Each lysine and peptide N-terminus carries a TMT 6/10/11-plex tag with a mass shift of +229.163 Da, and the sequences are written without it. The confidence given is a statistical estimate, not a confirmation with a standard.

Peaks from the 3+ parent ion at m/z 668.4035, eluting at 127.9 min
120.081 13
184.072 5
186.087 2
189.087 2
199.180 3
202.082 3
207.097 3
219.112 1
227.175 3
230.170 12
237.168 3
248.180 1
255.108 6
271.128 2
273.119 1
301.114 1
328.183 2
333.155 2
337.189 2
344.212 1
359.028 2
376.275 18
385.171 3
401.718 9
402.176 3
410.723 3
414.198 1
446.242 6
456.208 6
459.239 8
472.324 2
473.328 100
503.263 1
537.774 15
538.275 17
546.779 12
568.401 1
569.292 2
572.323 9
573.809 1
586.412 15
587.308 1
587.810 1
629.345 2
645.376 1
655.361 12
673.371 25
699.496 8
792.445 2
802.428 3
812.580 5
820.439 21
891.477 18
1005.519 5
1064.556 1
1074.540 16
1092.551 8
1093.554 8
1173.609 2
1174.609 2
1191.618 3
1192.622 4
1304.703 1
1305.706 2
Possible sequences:
  NDLTFANSVLLLPK (prob. 0.99)
Modified residues: only the fixed ones
Chemical formula: C87[13C]8H157N19[15N]2O25
Monoisotopic mass: 2002.1869 Da
Mass error: +0.9 ppm
Backbone bonds with an ion: 13 of 13
From protein: Maltase A3 (Mal-A3, P07192)
Neutral mass: 2002.189 Da
Residues the ladder does not order: none
Fragment annotation:
ion	m/z
y2	473.33
b4	673.37
b5	820.44
y1	376.28
b6	891.48
b8-H2O	1074.54
y3	586.41
imm(F)	120.08
b4-H2O	655.36
intact tag	230.17
b3	572.32
b8 M+1	1093.55
b8	1092.55
b2	459.24
y4	699.50
int ANS-H2O	255.11
b7	1005.52
y5	812.58
int NS-H2O	184.07
b9 M+1	1192.62
y2(2+)	237.17
int LL-CO	199.18
int NS	202.08
b9	1191.62
b5-H2O	802.43
int LL	227.18
a5	792.45
b9-H2O M+1	1174.61
int AN	186.09
b9-H2O	1173.61
b10 M+1	1305.71
int FAN	333.16
int ANS	273.12
int FA	219.11
y3-H2O	568.40
a4	645.38
b1	344.21
a8	1064.56
b10	1304.70

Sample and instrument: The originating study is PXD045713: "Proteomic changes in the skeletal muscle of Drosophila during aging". The biological source of the sample is Drosophila melanogaster. The sample: run type: fraction series; strain: w1118; material: thorax (skeletal muscle), male; mixed conditions: age 1 week and 8 weeks; fraction: 7. Proteins were proteolysed with trypsin. MS/MS on Orbitrap Fusion, fragmentation by HCD.